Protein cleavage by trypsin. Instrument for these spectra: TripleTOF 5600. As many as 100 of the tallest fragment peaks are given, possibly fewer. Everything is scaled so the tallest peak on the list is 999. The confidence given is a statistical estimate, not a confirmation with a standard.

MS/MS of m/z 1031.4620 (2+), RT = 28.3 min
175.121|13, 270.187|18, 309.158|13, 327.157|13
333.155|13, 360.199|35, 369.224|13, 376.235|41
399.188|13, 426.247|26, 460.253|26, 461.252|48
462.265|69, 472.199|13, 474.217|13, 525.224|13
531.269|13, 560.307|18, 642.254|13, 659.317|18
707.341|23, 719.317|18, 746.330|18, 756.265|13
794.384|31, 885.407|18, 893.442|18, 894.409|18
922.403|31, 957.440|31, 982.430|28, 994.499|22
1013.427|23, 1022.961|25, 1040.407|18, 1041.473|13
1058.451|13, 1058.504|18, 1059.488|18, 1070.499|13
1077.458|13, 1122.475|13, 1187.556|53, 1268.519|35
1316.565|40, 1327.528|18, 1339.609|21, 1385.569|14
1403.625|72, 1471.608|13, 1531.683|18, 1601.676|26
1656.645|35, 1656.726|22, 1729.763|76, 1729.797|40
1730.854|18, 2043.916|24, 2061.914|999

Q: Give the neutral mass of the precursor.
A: A neutral mass of 2060.909 Da follows from (m/z − 1.00728) × 2.

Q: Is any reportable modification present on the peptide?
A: Yes, the peptide carries oxidation on M13.

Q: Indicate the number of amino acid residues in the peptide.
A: Residues: 18.

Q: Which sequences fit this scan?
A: AFNPTQSEETYSM[Oxidation]VTANR
Match confidence: almost certain

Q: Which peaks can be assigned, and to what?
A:
| m/z | ion |
|---|---|
| 175.12 | y1 |
| 333.16 | b3 |
| 360.20 | y3 |
| 461.25 | y4 |
| 560.31 | y5 |
| 659.32 | b6 |
| 707.34 | y6 |
| 794.38 | y7 |
| 893.44 | y8-64 |
| 922.40 | y16^2+ |
| 957.44 | y8 |
| 994.50 | y9-64 |
| 1022.96 | precursor-17^2+ |
| 1041.47 | y9-17 |
| 1058.50 | y9 |
| 1187.56 | y10 |
| 1268.52 | b11 |
| 1316.57 | y11 |
| 1339.61 | y12-64 |
| 1403.63 | y12 |
| 1531.68 | y13 |
| 1601.68 | b14 |
| 1729.76 | y15 |
| 2061.91 | precursor |

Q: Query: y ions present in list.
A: y1, y3, y4, y5, y6, y7, y8, y9, y10, y11, y12, y13, y15 and y16.

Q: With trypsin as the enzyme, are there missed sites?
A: No missed sites.

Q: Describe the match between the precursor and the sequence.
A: Calculated m/z 1031.4627 implies an error of -0.7 ppm.